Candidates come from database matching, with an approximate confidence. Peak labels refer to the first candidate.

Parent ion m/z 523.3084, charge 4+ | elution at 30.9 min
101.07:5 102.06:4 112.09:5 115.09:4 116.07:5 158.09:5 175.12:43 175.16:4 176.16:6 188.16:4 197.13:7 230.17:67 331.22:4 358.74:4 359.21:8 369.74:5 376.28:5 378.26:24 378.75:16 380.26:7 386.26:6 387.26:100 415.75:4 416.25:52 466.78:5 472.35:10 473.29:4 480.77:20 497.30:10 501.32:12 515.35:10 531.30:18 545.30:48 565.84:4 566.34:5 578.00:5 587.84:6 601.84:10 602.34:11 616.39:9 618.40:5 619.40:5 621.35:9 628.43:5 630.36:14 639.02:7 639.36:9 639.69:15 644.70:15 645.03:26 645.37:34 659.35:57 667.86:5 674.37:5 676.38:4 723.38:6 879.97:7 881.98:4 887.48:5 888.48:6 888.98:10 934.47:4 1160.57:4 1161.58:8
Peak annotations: no assignments
Matches: no confident match

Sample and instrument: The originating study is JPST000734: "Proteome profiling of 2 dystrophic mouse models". This sample is of Mus musculus origin. Protease for the digest: trypsin. Measured on Q Exactive (HCD).